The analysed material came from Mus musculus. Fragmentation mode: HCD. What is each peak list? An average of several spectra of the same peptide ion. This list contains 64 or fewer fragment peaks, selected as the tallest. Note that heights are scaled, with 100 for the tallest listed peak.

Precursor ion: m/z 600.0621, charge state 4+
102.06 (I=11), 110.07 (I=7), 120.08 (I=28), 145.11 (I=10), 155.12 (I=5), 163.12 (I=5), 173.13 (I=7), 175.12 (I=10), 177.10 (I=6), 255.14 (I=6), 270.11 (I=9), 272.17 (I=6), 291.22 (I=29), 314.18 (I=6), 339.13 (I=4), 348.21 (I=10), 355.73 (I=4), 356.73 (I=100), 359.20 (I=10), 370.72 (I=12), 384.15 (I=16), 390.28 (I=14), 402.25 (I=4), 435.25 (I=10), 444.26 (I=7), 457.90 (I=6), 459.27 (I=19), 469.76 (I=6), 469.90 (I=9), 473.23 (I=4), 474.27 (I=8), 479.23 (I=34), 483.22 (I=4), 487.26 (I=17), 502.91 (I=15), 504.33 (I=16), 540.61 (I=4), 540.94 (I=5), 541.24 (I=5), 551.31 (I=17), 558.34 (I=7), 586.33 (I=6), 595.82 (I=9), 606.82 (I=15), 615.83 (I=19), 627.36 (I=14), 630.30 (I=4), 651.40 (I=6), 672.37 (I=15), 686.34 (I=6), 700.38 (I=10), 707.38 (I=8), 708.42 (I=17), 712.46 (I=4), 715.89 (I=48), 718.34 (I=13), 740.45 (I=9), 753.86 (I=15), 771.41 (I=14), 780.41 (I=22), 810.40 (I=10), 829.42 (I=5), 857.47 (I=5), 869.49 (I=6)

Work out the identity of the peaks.
175.12 y1+ +R; 272.17 y2+ +P; 359.20 y3+ +S; 586.33 y5+ +VQ; 700.38 y6+ +N; 829.42 y7+ +E; 551.31 y8++ +K[iTRAQ4plex]; 615.83 y9++ +E; 672.37 y10++ +L; 715.89 y11++ +S; 780.41 y12++ +E; 459.27 b3+ +[iTRAQ4plex]-VSQ; 558.34 b4+ +V; 255.14 y2-NH3+; 707.38 y11-NH3++; 771.41 y12-H2O++; 627.36 b5-H3PO4+; 740.45 b6-H3PO4+; 869.49 b7-H3PO4+; 857.47 b13-H3PO4++; 102.06 imm(E); 145.11 tag ion

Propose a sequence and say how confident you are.
[iTRAQ4plex]-VSQVS[Phospho]LESLEK[iTRAQ4plex]ENVQSPR (prob. 0.98)

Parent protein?
Nestin (Nes, Q6P5H2), residues 879 to 896.

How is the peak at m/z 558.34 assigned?
m/z 558.34: b4+, the first 4 residues (VSQV), charge 1+.

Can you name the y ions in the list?
y1, y2, y3, y5, y6, y7, y8, y9, y10, y11 and y12.

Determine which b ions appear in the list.
b3 and b4.